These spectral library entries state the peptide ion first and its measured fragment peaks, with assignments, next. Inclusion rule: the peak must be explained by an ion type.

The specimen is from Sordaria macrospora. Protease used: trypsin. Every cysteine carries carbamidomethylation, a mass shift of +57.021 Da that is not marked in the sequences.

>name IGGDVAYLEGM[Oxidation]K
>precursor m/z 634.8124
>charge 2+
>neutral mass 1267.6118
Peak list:
129.102:18% [y1-H2O]
130.086:3% [y1-NH3]
136.076:13% [imm. Y]
143.117:13% [a2]
147.113:10% [y1]
171.113:54% [b2]
228.134:15% [b3]
230.077:21% [int(GGD)]
235.107:5% [int(AY)]
272.124:6% [int(GDV)]
287.172:17% [y3-CH4SO]
294.148:6% [y2]
325.150:5% [b4-H2O]
329.145:36% [int(GGDV)]
343.161:56% [b4]
351.169:38% [y3]
416.214:16% [y4-CH4SO]
442.229:6% [b5]
462.200:7% [y4-H2O]
480.212:29% [y4]
485.270:6% [a6]
513.263:4% [b6]
529.299:26% [y5-CH4SO]
593.297:39% [y5]
676.326:5% [b7]
692.362:53% [y6-CH4SO]
756.359:66% [y6]
763.398:94% [y7-CH4SO]
809.385:3% [y7-H2O]
827.395:100% [y7]
862.467:26% [y8-CH4SO]
926.465:26% [y8]
1034.510:28% [y10-CH4SO]
1091.535:75% [y11-CH4SO]
1098.513:31% [y10]
1155.533:81% [y11]
Conf.: confident, 99%

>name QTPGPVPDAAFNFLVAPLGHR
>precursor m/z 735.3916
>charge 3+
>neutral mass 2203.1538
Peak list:
175.119:12% [y1]
212.103:9% [b2-H2O]
213.087:13% [b2-NH3]
230.113:16% [b2]
252.135:8% [int(PGP)]
262.119:10% [int(FN)]
284.124:8% [int(PDA)]
290.172:3% [y5++]
351.203:33% [int(PGPV)]
355.159:8% [int(PDAA)]
369.202:9% [y3]
482.279:6% [y4]
502.230:3% [int(PDAAF)]
562.301:21% [b6-H2O]
563.286:13% [b6-NH3]
579.337:87% [y5]
616.270:12% [int(PDAAFN)]
650.374:79% [y6]
749.440:100% [y7]
812.930:7% [y15++]
862.526:43% [y8]
916.443:7% [b10-H2O]
934.452:7% [b10]
988.021:8% [y19++]
1009.592:17% [y9]
1123.634:24% [y10]
1177.548:11% [b12-H2O]
1195.569:6% [b12]
1270.703:13% [y11]
1324.613:8% [b13-H2O]
1341.722:7% [y12]
1342.641:3% [b13]
1624.859:49% [y15]
Conf.: confident, 99%

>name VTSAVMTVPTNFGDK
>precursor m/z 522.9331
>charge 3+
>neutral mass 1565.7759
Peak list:
120.081:7% [imm. F]
130.086:3% [y1-NH3]
143.118:4% [int(AV-CO)]
147.113:4% [y1]
171.113:6% [int(AV)]
173.128:10% [a2]
183.113:2% [b2-H2O]
199.108:3% [int(PT)]
201.123:9% [b2]
242.113:4% [int(TSA-H2O)]
258.145:5% [int(SAV)]
260.124:3% [int(TSA)]
270.145:3% [b3-H2O]
295.139:3% [int(PTN-H2O)]
313.150:6% [int(PTN)]
319.162:6% [y3]
331.199:2% [a4]
332.162:2% [y6-H2O++]
341.181:11% [b4-H2O]
359.192:12% [b4]
389.690:16% [y7++]
430.265:3% [a5]
440.250:7% [b5-H2O]
458.261:10% [b5]
460.218:4% [int(PTNF)]
466.229:11% [y4]
563.247:3% [y5-NH3]
571.291:4% [b6-H2O]
580.271:15% [y5]
589.302:4% [b6]
632.266:11% [int(PTNFGD)]
663.312:2% [y6-H2O]
672.338:13% [b7-H2O]
681.320:23% [y6]
760.364:9% [y7-H2O]
778.372:100% [y7]
877.441:3% [y8]
978.487:2% [y9]
Conf.: confident, 99%

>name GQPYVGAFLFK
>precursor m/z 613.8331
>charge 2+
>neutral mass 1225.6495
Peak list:
86.096:8% [imm. L/I]
120.081:10% [imm. F]
129.066:20% [int(GA)]
129.102:7% [y1-H2O]
130.087:3% [y1-NH3]
136.076:9% [imm. Y]
147.113:9% [y1]
158.093:5% [a2]
169.061:55% [b2-NH3]
186.087:54% [b2]
228.133:1% [int(VGA)]
233.128:68% [int(PY-CO)]
261.123:57% [int(PY)]
276.135:12% [int(GAF)]
276.170:5% [y2-H2O]
283.140:2% [b3]
294.181:19% [y2]
332.198:2% [int(AFL)]
360.191:14% [int(PYV)]
375.203:2% [int(VGAF)]
389.221:12% [int(GAFL)]
407.264:10% [y3]
417.214:4% [int(PYVG)]
521.293:35% [y9++]
554.334:14% [y4]
625.367:6% [y5]
635.319:17% [int(PYVGAF)]
682.392:67% [y6]
781.460:100% [y7]
944.528:48% [y8]
1041.575:82% [y9]
Conf.: confident, 99%